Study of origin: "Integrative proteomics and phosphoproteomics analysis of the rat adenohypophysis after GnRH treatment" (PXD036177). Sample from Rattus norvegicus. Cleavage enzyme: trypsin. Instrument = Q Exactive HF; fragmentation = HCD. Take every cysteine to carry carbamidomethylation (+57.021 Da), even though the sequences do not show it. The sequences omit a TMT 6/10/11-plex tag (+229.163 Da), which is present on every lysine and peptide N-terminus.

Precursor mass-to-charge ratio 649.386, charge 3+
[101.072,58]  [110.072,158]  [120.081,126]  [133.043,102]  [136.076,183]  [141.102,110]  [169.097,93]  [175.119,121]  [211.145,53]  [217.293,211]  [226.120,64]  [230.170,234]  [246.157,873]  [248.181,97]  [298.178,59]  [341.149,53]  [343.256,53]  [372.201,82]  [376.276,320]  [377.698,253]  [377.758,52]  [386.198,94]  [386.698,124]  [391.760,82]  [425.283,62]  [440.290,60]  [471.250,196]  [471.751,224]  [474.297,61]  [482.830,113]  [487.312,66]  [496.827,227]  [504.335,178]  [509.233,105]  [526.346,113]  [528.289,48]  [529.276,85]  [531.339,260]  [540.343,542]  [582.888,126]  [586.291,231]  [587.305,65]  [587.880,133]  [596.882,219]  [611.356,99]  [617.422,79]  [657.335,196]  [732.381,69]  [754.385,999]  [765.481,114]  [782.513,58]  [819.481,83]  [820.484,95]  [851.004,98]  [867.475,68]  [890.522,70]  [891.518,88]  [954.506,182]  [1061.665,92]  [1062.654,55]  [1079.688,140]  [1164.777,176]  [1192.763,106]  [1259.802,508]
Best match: RVPLSPLSLPAGPADAR
Certainty: almost certain
Theoretical neutral mass: 1945.1312 Da | Matched intensity: 60% | Bond coverage: 10 of 16 | Source protein: CREB-regulated transcription coactivator 2 (Crtc2, Q3LRZ1) | Precursor neutral mass: 1945.136 Da | Order not fixed by the main ion series: R1-S5, P13-D15
Explained peaks: 754.385 (y(8)) | 246.157 (y(2)) | 540.343 (b(8)++) | 531.339 (b(8)-H2O++) | 377.698 (y(8)++) | 230.170 (whole tag) | 586.291 (y(6)) | 496.827 (b(7)++) | 596.882 (b(9)++) | 657.335 (y(7)) | 954.506 (y(10)) | 1164.777 (a(9)) | 1079.688 (b(8)) | 587.880 (b(9)-H2O++) | 175.119 (y(1)) | 765.481 (b(5)-NH3) | 141.102 (internal PA-CO) | 1192.763 (b(9)) | 851.004 (b(15)++) | 169.097 (internal PA) | 1061.665 (b(8)-H2O) | 529.276 (y(5)) | 391.760 (b(5)++) | 867.475 (y(9)) | 226.120 (internal PAG) | 440.290 (b(6)++) | 298.178 (internal PLS) | 782.513 (b(5)) | 1062.654 (b(8)-NH3) | 211.145 (internal PL) | 341.149 (internal GPAD)
Likely also present: IMHCLGLASDIQK [z=3] - 376.276 (y(1)) | 474.297 (b(2)) | 504.335 (y(2)) | 611.356 (b(3)) | 617.422 (y(3)) | 819.481 (y(5)) | 890.522 (y(6))